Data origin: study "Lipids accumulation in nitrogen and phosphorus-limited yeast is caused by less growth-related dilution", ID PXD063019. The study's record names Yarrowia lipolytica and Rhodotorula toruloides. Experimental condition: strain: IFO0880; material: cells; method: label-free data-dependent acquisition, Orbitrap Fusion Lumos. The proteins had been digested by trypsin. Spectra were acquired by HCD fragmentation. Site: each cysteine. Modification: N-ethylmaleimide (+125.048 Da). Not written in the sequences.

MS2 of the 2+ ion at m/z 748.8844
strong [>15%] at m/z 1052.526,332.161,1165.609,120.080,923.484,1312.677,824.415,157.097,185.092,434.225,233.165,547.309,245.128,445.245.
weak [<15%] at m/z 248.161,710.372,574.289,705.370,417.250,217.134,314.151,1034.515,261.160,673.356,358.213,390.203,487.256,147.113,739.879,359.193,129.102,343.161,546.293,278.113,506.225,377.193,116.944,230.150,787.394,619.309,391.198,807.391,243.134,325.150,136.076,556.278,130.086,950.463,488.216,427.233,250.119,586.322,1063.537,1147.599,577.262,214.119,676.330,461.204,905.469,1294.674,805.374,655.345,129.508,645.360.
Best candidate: SPFIEVNYLGETK, probability 0.99
Chemical formula: C69H105N15O22; Backbone bonds with an ion: 11 of 12; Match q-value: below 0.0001; Observed mass: 1495.754 Da; Specificity: one end was not made by the enzyme; Order not shown by the fragments: G10-E11
Ions assigned: 147.113: y1, 248.161: y2, 434.225: y4, 547.309: y5, 710.372: y6, 824.415: y7, 923.484: y8, 1052.526: y9, 1165.609: y10, 1312.677: y11, 705.370: y12++, 185.092: b2, 332.161: b3, 445.245: b4, 574.289: b5, 673.356: b6, 787.394: b7, 950.463: b8, 1063.537: b9, 129.102: y1-H2O, 130.086: y1-NH3, 230.150: y2-H2O, 359.193: y3-H2O, 807.391: y7-NH3, 905.469: y8-H2O, 1034.515: y9-H2O, 1147.599: y10-H2O, 1294.674: y11-H2O, 314.151: b3-H2O, 427.233: b4-H2O, 556.278: b5-H2O, 655.345: b6-H2O, 157.097: a2, 417.250: a4, 546.293: a5, 645.360: a6, 739.879: precursor-H2O++, 214.119: internal-VN, 217.134: internal-PF-CO, 233.165: internal-FI-CO, 243.134: internal-IE, 245.128: internal-PF, 250.119: internal-NY-CO, 261.160: internal-FI, 278.113: internal-NY, 325.150: internal-EVN-H2O, 343.161: internal-EVN, 358.213: internal-PFI, 390.203: internal-FIE, 391.198: internal-NYL, 487.256: internal-PFIE, 506.225: internal-EVNY, 586.322: internal-PFIEV, 120.080: immonium F, 136.076: immonium Y